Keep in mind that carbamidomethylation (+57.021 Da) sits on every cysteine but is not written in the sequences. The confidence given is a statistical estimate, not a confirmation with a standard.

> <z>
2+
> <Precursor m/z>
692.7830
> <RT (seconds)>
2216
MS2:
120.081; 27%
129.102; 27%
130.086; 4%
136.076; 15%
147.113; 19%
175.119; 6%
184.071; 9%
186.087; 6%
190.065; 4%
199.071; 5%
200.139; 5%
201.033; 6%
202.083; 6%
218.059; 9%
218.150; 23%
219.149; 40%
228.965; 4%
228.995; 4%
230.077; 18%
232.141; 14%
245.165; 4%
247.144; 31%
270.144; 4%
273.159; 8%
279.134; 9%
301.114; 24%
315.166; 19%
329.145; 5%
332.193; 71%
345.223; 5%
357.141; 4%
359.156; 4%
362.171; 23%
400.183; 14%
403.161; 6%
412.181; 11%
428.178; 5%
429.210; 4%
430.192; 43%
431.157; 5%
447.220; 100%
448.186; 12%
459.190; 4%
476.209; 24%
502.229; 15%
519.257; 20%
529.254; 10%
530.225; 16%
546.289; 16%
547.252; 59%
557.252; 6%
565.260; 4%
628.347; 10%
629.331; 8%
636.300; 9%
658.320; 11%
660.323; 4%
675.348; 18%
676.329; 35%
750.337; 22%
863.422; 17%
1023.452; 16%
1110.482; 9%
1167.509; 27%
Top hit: GCGSCLNCMLGR, probability 90%
Elemental formula: C51H89N19O18S4
Calculated mass: 1383.5516 Da
Precursor mass error: -0.1 ppm
Matched intensity: 13%
Cleavages seen: 9 of 11
Neutral mass: 1383.551 Da
Peak annotations:
| m/z | ion |
|---|---|
| 175.119 | y1 |
| 190.065 | a2 |
| 218.059 | b2 |
| 232.141 | y2 |
| 345.223 | y3 |
| 636.300 | y5 |
| 750.337 | y6 |
| 863.422 | y7 |
| 1023.452 | y8 |
| 1110.482 | y9 |
| 1167.509 | y10 |

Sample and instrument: Recorded for this sample: organism: Metallosphaera javensis and Candidatus Micrarchaeota ARM-1; material: whole cells; treatment: co-culture with symbiont ARM-1. The digest was prepared with trypsin. Peptides were fragmented with HCD and the spectra were recorded on Orbitrap Exploris 480.